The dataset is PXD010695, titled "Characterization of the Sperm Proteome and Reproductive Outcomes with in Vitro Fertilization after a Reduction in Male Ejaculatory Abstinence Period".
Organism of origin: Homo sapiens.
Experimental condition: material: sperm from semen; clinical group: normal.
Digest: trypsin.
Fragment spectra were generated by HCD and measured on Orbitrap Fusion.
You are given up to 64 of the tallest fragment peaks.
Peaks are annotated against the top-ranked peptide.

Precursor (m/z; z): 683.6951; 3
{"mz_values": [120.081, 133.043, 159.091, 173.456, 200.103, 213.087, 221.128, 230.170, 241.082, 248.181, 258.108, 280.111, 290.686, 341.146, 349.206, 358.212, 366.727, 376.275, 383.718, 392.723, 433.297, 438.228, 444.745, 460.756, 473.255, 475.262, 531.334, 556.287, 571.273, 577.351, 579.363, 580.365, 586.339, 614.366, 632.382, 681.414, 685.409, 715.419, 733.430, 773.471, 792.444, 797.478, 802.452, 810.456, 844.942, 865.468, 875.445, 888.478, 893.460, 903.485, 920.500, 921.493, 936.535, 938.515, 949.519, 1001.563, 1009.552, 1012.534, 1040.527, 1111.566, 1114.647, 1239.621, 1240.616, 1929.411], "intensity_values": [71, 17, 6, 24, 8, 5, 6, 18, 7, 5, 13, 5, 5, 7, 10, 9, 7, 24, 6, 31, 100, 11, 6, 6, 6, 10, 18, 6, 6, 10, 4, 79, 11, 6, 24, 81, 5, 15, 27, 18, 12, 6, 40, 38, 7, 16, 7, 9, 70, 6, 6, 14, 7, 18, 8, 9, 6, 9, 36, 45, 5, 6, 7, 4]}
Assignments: 376.275 [y1 +K[TMT6plex]]; 433.297 [y2 +G]; 580.365 [y3 +F]; 290.686 [y3++]; 681.414 [y4 +T]; 810.456 [y5 +E]; 938.515 [y6 +Q]; 1009.552 [y7 +A]; 531.334 [b3 +[TMT6plex]-TSL]; 632.382 [b4 +T]; 733.430 [b5 +T]; 893.460 [b6 +C[Carbamidomethyl]]; 1040.527 [b7 +F]; 1111.566 [b8 +A]; 1239.621 [b9 +Q]; 792.444 [y5-H2O]; 920.500 [y6-H2O]; 921.493 [y6-NH3]; 460.756 [y6-H2O++]; 614.366 [b4-H2O]; 715.419 [b5-H2O]; 875.445 [b6-H2O]; 865.468 [a6]; 1012.534 [a7]; 200.103 [internal-AQ]; 258.108 [internal-QE]; 120.081 [imm F]; 133.043 [imm C(cam)]; 230.170 [cleaved tag]; 1240.616 [b9 iso1]
Ranking:
  [TMT6plex]-TSLTTC[Carbamidomethyl]FAQETFGK[TMT6plex] - very high, 99%
Modifications: a TMT 6/10/11-plex tag on the N-terminus, carbamidomethylation on C6 and a TMT 6/10/11-plex tag on K14; Chemical formula: C85[13C]8H147N19[15N]2O28S; Theoretical neutral mass: 2048.0654 Da; Mass error: -1.0 ppm; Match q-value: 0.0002; Source protein: Ras-related protein Rab-28 (RAB28, P51157); Residues: 26-39; Species: Homo sapiens; Precursor neutral mass: 2048.063 Da; Stretches of unproven order: T1-L3